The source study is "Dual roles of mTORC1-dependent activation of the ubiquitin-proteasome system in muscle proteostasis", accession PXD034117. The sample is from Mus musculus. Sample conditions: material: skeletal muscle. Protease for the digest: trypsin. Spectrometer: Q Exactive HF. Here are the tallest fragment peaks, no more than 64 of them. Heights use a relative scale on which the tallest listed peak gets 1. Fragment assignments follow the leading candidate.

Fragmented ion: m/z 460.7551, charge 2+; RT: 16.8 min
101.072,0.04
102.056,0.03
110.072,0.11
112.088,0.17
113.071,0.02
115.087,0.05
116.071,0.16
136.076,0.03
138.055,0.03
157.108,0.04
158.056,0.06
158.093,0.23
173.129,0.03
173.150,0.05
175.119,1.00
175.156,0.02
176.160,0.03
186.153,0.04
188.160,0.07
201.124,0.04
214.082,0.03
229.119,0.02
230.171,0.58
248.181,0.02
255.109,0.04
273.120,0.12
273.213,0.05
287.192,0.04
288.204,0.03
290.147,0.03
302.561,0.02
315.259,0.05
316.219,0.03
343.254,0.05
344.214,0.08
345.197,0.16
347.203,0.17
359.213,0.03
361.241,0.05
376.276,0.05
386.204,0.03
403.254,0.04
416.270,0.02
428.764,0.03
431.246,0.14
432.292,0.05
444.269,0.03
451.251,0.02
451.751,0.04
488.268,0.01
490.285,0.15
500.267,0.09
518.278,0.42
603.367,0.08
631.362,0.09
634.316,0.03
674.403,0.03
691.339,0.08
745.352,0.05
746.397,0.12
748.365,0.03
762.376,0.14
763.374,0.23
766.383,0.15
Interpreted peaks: y1 at 175.12, y2 at 290.15, y6 at 634.32, b1 at 287.19, b2 at 344.21, b3 at 431.25, b4 at 518.28, b5 at 631.36, b6 at 746.40, y1-H2O at 157.11, y1-NH3 at 158.09, y2-NH3 at 273.12, y3-NH3 at 386.20, b4-H2O at 500.27, a2 at 316.22, a3 at 403.25, a4 at 490.29, a5 at 603.37, precursor-H2O++ at 451.75, internal-SL-CO at 173.13, internal-SL at 201.12, internal-LD at 229.12, immonium R-NH3 at 112.09, tag ion at 230.17
Candidate: (+229.16)-GGSSLDR - very high, 98%
Modified residues: a TMT 6/10/11-plex tag on the N-terminus
Molecular formula: C34[13C]4H66N11[15N]O14
Mass error: +3.3 ppm
Backbone bonds with an ion: 6 of 6
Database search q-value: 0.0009
Source protein: Dual E2 ubiquitin-conjugating enzyme/E3 ubiquitin-protein ligase BIRC6 (Birc6, O88738)
Order taken from the database: none